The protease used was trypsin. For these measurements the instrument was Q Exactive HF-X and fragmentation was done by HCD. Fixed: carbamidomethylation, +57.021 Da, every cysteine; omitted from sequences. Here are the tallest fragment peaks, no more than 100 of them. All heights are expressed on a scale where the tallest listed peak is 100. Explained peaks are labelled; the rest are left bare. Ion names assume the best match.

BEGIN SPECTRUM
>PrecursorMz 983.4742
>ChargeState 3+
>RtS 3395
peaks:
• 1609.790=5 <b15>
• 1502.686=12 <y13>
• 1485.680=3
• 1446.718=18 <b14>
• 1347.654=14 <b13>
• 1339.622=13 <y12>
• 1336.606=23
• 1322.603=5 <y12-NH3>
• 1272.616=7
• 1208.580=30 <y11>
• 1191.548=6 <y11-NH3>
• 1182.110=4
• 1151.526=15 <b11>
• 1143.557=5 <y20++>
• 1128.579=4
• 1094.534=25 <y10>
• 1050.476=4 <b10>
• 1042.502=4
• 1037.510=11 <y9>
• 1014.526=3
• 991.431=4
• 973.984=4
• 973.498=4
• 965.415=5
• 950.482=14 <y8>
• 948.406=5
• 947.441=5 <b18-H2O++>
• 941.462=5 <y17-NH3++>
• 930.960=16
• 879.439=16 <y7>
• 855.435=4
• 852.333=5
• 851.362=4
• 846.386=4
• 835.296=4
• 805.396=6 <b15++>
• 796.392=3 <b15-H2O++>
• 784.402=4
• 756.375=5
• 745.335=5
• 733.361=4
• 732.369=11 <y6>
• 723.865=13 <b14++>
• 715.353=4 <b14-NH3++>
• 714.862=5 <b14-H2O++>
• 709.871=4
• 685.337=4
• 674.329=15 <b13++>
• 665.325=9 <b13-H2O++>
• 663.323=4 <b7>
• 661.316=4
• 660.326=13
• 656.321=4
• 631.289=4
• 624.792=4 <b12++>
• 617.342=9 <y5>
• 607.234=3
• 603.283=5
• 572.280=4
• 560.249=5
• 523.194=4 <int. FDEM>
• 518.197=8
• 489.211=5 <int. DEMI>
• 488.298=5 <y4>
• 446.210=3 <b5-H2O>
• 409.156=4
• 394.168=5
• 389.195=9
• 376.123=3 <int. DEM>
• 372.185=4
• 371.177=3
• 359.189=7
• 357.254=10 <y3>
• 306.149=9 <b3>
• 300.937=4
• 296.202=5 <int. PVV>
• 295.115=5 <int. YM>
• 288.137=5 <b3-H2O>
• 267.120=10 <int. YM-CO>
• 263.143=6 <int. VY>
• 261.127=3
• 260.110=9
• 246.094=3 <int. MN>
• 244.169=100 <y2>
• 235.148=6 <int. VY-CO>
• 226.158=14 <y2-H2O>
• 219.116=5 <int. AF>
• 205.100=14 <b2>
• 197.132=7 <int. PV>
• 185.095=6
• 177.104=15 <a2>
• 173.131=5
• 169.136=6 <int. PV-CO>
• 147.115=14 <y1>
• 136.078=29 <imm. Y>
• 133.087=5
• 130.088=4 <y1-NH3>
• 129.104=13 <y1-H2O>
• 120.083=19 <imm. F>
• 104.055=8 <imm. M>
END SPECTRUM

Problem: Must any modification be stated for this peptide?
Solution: Nope.

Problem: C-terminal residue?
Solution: Lysine (K).

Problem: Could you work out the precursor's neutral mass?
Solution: With 1.00728 as the proton mass, (m/z − 1.00728) × 3 = 2947.401 Da.

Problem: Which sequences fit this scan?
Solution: GFTTGQAYSHTPVVYMNGSAFDEMIPK
Est. probability: 0.99

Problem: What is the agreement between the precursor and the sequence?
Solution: Error in ppm: +16.5 (calculated m/z 983.4580).

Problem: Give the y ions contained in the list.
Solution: y1, y2, y3, y4, y5, y6, y7, y8, y9, y10, y11, y12, y13 and y20.